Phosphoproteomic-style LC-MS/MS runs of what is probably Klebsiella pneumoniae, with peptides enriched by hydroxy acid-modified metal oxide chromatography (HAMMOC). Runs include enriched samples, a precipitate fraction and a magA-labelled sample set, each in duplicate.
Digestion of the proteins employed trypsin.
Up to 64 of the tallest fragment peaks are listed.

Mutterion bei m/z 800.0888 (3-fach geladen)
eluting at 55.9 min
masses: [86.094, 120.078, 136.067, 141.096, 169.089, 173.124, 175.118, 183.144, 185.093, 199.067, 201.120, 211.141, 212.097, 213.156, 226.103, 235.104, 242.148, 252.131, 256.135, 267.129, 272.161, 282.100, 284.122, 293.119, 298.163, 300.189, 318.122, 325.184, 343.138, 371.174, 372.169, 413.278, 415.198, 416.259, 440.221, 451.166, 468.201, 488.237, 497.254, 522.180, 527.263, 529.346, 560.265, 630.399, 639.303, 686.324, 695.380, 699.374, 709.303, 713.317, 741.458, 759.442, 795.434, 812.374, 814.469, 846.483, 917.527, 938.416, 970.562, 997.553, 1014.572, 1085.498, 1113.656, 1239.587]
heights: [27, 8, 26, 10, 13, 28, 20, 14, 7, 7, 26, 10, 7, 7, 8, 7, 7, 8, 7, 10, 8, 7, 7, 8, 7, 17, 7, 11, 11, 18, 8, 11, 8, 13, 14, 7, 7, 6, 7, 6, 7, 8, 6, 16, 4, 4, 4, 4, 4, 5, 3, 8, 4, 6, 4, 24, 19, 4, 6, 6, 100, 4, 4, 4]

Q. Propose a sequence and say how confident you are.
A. SLVLC[+57.0215]PLNDGSEVPASETLGALR 99%

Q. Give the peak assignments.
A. y1 (175.118) | y4 (416.259) | y5 (529.346) | y6 (630.399) | y7 (759.442) | y8 (846.483) | y9 (917.527) | y10 (1014.572) | y11 (1113.656) | b2 (201.120) | b3 (300.189) | b4 (413.278) | y7-18 (741.458) | y10-17 (997.553) | a2 (173.124) | internal PL (211.141) | internal LGA (242.148) | internal PAS (256.135) | internal TLG (272.161) | internal PLN (325.184) | internal LC[+57.0215]P (371.174) | internal PLND (440.221) | Imm-L/I (86.094)

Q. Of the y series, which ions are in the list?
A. y1, y4, y5, y6, y7, y8, y9, y10 and y11.

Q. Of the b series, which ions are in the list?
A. b2, b3 and b4.

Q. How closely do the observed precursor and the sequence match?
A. The calculated m/z comes out at 800.0809, for an error of +9.8 ppm.